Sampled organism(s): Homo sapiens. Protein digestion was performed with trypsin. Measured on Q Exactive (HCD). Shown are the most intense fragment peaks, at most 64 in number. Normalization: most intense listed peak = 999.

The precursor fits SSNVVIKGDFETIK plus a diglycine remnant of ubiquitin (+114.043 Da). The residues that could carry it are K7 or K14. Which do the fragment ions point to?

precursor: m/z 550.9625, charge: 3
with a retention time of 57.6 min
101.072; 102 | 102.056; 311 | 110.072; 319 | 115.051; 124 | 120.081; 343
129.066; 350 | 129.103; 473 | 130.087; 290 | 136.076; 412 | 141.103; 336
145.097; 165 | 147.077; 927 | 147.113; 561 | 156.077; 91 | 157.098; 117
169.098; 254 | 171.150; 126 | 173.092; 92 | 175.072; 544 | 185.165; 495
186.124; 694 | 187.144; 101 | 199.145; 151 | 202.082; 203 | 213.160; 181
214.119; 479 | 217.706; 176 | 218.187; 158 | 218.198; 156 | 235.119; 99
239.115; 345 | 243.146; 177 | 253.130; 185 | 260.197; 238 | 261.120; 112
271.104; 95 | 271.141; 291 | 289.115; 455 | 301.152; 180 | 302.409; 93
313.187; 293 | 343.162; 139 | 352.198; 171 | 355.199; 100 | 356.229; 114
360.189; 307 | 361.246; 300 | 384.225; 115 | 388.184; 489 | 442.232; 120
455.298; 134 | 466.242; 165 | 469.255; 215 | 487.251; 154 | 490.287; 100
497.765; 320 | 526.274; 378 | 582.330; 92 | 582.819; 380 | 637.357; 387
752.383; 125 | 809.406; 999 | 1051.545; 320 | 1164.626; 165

The observation of y1 at 147.113, y5 at 637.357 and y7 at 809.406 is consistent with K7 and inconsistent with K14. So it is K7: SSNVVIK(+114.04)GDFETIK.

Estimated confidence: very strong
Peaks accounted for: imm. E (102.056) | imm. F (120.081) | y1-H2O (129.103) | y1-NH3 (130.087) | a2 (147.077) | y1 (147.113) | internal-VV-CO (171.150) | b2 (175.072) | internal-VI-CO (185.165) | internal-NV-CO (186.124) | internal-VV (199.145) | internal-SN (202.082) | internal-VI (213.160) | internal-NV (214.119) | y2 (260.197) | a3 (261.120) | b3-H2O (271.104) | b3 (289.115) | internal-SNV (301.152) | internal-NVV (313.187) | internal-IK(+114.04) (356.229) | a4 (360.189) | y3 (361.246) | b4 (388.184) | internal-VIK(+114.04) (455.298) | b5 (487.251) | y4 (490.287) | y8++ (526.274) | b6-H2O (582.330) | y9++ (582.819) | y5 (637.357) | y6 (752.383) | y7 (809.406) | y8 (1051.545) | y9 (1164.626)